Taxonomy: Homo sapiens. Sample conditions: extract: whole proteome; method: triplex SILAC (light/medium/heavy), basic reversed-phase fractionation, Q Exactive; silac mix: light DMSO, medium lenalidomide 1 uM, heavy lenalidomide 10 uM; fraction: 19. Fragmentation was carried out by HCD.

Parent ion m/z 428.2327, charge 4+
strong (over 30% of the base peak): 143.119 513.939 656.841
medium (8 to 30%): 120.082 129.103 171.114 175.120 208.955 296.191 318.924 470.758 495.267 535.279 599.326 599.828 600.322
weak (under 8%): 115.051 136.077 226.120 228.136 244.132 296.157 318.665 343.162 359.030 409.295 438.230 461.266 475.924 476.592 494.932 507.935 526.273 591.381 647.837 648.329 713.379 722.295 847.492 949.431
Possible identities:
1) GIGGLDKEFSDIFRR	very strong, 99%
PTMs: none
Molecular formula: C76H120N22O23
Mass error: +7.0 ppm
Bonds covered: 9 of 14
Organism: Homo sapiens
Matched peaks: 143.119 [a2] | 513.939 [y13^3] | 656.841 [y10^2] | 296.191 [y4^2] | 599.828 [y9^2 13C] | 599.326 [y9^2] | 535.279 [y8^2] | 470.758 [y7^2] | 495.267 [y12^3 13C] | 171.114 [b2] | 120.082 [imm(F)] | 175.120 [y1] | 494.932 [y12^3] | 475.924 [y11^3] | 438.230 [y10^3] | 461.266 [y3-NH3] | 648.329 [y10-NH3^2] | 713.379 [y11^2] | 228.136 [b3] | 526.273 [y8-H2O^2] | 343.162 [internal GGLD] | 591.381 [y4] | 647.837 [y10-H2O^2] | 244.132 [internal DK] | 115.051 [internal GG]